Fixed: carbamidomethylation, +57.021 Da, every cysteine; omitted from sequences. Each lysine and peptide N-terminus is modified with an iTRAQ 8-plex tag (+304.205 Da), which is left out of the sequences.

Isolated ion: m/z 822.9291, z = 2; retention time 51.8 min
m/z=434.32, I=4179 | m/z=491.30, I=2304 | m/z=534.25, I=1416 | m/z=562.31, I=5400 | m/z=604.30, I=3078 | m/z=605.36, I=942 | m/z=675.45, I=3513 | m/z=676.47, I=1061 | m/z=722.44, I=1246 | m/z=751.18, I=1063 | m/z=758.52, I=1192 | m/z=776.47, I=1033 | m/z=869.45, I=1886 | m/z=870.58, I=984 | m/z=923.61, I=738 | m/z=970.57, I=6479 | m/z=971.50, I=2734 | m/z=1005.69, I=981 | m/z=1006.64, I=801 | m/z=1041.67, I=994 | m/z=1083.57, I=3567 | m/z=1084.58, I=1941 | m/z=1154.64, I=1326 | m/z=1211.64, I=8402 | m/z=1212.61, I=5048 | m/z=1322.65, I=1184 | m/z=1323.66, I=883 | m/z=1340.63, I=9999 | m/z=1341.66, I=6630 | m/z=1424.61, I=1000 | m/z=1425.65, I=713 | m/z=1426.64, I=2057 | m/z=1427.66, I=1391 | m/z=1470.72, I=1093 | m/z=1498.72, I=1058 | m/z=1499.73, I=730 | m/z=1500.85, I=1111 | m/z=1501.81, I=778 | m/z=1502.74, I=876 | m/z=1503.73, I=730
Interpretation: EGAITFTW(diox)VER [85%]
Mods: dioxidation on W8
Formula: C67[13C]7H113N18[15N]O23
Calculated mass: 1643.8462 Da
Explained intensity: 64%
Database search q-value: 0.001
Precursor neutral mass: 1643.844 Da
Fragment matches:
y5: 722.44
y6: 869.45
y7: 970.57
y8: 1083.57
y9: 1154.64
y10: 1211.64
b1: 434.32
b2: 491.30
b3: 562.31
b4: 675.45
b5: 776.47
b6: 923.61
b10: 1470.72
y4-NH3: 604.30
b5-H2O: 758.52
a3: 534.25
y4-NH3 13C: 605.36
b4 13C: 676.47
y6 13C: 870.58
y7 13C: 971.50
y8 13C: 1084.58
y10 13C: 1212.61

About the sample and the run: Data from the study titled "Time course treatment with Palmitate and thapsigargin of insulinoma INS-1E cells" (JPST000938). The analysed material came from Rattus rattus. Sample details: material: INS-1E insulinoma cells; strain: INS-1E. The digestion used trypsin. The spectra come from LTQ Orbitrap Velos, and fragmentation was by CID. Fragment masses are of low resolution, good to about 0.5 m/z.